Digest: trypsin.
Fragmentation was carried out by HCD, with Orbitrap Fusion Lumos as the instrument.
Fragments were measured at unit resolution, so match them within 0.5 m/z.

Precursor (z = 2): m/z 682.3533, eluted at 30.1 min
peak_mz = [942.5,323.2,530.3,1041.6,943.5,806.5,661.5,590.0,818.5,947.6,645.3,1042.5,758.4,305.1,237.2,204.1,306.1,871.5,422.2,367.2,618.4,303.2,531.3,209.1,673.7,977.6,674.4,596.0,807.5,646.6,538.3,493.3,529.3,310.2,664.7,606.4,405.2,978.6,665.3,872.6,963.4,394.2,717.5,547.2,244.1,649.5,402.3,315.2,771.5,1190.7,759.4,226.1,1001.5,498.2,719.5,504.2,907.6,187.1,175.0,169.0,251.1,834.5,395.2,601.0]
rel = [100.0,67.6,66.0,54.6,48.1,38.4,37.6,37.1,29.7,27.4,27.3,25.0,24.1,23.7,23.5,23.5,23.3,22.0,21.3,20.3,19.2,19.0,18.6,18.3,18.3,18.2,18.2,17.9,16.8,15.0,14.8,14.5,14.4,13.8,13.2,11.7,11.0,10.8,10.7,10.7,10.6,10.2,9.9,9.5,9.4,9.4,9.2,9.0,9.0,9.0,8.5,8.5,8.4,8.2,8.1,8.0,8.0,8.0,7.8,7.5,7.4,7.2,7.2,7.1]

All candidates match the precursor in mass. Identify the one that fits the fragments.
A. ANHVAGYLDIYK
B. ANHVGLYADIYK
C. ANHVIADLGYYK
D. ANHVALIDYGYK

D
Totals of matched b and y ions: 10 for A, 8 for B, 12 for C and 17 for D.

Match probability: 99%
Fragment matches:
942.5 y8
323.2 b3
530.3 y4
1041.6 y9
943.5 y8+i
806.5 a8
590.0 y10^2
645.3 y5
1042.5 y9+i
758.4 y6
305.1 b3-H2O
871.5 y7
422.2 b4
367.2 y3
531.3 y4+i
493.3 b5
310.2 y2
606.4 b6
405.2 b4-NH3
872.6 y7+i
394.2 a4
759.4 y6+i
719.5 b7
169.0 b2-NH3
834.5 b8